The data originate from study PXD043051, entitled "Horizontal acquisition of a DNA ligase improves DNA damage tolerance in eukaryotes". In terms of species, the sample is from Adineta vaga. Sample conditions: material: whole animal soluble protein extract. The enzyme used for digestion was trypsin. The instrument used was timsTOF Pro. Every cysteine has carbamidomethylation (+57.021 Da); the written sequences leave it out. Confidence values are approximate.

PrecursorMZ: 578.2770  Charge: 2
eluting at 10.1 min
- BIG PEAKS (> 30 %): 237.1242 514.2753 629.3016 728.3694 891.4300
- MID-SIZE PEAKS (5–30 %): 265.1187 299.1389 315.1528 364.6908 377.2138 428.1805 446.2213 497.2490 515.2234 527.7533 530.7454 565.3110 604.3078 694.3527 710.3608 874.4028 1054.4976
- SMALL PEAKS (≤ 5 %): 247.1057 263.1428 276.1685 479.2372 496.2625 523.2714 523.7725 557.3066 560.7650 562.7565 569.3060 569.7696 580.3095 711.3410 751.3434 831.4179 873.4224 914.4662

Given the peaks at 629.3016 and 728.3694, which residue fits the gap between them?
With a residue mass of 99.0684, valine (V) matches the gap of 99.0678.

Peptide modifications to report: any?
No.

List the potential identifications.
TYYVDHTTR (very strong, 99%)

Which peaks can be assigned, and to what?
237.1242 (a2), 247.1057 (b2-18), 265.1187 (b2), 276.1685 (y2), 315.1528 (y5^2+), 364.6908 (y6^2+), 377.2138 (y3), 428.1805 (b3), 446.2213 (y7^2+), 496.2625 (y4-18), 497.2490 (y4-17), 514.2753 (y4), 515.2234 (int. YVDH), 527.7533 (y8^2+), 569.7696 (p-17^2+), 629.3016 (y5), 710.3608 (y6-18), 711.3410 (y6-17), 728.3694 (y6), 873.4224 (y7-18), 874.4028 (y7-17), 891.4300 (y7), 1054.4976 (y8)

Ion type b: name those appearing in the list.
b2 and b3.

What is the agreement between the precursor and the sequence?
Theory gives m/z 578.2751; the error is then +3.3 ppm.

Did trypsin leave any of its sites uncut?
There are none.